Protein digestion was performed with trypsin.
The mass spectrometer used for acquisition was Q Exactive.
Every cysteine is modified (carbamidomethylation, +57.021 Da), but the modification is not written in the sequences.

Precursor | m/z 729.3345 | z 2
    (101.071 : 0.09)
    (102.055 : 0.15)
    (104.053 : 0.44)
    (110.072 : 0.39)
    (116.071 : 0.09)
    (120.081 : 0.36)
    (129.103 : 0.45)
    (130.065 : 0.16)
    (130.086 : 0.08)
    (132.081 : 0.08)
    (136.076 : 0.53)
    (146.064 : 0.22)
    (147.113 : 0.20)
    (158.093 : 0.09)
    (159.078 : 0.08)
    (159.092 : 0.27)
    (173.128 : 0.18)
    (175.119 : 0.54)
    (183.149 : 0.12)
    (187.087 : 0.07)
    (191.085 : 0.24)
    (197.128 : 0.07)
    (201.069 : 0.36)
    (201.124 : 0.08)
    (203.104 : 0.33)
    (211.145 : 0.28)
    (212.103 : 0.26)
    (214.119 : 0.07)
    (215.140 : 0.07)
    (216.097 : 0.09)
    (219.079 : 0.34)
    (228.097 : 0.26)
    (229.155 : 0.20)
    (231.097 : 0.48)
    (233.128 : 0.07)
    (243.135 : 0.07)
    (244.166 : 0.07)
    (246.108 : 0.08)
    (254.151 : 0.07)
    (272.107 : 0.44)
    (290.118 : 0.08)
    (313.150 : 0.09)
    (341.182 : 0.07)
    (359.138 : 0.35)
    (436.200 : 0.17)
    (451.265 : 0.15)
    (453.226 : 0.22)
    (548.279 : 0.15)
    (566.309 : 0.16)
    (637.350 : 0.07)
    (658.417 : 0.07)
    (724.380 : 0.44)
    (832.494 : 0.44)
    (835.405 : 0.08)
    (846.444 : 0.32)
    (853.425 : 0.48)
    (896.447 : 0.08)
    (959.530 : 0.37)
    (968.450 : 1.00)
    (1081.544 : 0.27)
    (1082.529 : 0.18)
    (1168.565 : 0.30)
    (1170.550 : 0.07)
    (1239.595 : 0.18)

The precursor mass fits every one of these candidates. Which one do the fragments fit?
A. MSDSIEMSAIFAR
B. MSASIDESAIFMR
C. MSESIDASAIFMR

Answer: B, MSASIDESAIFMR.

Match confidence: 90%
What each peak is:
mz,ion
102.055,imm. E
104.053,imm. M
120.081,imm. F
158.093,y1-NH3
159.078,int SA
173.128,int SI-CO
175.119,y1
191.085,a2
201.069,b2-H2O
201.124,int SI
219.079,b2
228.097,int SAS-H2O
246.108,int SAS
272.107,b3-H2O
290.118,b3
359.138,b4-H2O
436.200,y3-NH3
453.226,y3
566.309,y4
637.350,y5
724.380,y6
835.405,y7-H2O
853.425,y7
968.450,y8
1081.544,y9
1168.565,y10
1239.595,y11